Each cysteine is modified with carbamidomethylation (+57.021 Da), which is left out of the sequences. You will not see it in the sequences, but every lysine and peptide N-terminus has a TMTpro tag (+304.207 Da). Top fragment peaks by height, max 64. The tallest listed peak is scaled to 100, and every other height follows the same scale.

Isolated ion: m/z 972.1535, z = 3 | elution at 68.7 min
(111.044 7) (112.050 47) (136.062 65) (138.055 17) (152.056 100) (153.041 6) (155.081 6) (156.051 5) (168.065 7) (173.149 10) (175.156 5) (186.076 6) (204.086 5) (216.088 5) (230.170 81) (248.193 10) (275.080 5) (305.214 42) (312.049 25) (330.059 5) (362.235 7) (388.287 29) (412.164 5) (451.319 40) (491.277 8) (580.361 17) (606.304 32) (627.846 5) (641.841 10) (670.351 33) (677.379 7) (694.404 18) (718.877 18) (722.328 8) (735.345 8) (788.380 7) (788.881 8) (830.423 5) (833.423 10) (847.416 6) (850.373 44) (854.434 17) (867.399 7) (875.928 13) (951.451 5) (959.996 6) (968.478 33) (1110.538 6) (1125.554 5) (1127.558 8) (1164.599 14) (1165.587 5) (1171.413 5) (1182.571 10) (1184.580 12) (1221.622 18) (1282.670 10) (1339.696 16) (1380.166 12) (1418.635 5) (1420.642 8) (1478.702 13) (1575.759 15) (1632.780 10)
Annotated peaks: 451.319 is y_1 +K, 580.361 is y_2 +E, 694.404 is y_3 +N, 854.434 is y_4 +C, 968.478 is y_5 +N, 1164.599 is y_7 +PV, 1221.622 is y_8 +G, 1478.702 is y_10 +PC, 1575.759 is y_11 +P, 788.380 is y_11²⁺, 1632.780 is y_12 +G, 362.235 is b_1 +G, 491.277 is b_2 +E, 606.304 is b_3 +D, 735.345 is b_4 +E, 850.373 is b_5 +D, 1282.670 is b_6 +K, 641.841 is b_6²⁺, 1339.696 is b_7 +G, 670.351 is b_7²⁺, 718.877 is b_8²⁺ +P, 847.416 is b_10²⁺ +PC, 875.928 is b_11²⁺ +G, 677.379 is y_3-NH3, 951.451 is y_5-NH3, 155.081 is int(GP), 275.080 is int(NC), 412.164 is int(GPPC), 305.214 is tag ion, 788.881 is y_11²⁺ iso1
Candidates:
1) GEDEDKGPPCGPVNCNEK [0.99]
Modifications: only the fixed ones | Molecular formula: C103[13C]21H199N27[15N]6O42S2 | Mass error: -1.1 ppm | Matched intensity: 47% | Bonds covered: 15 of 17 | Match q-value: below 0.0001 | Protein: Proteasome activator complex subunit 1 (PSME1, Q06323) | Protein positions: 92-109 | Residues whose order the peaks leave open: P9-C10, P12-V13

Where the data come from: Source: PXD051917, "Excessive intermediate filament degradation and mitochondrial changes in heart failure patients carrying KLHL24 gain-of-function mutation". Taxon: Homo sapiens. The peptides come from proteins digested with trypsin. For these measurements the instrument was Orbitrap Exploris 480 and fragmentation was done by HCD.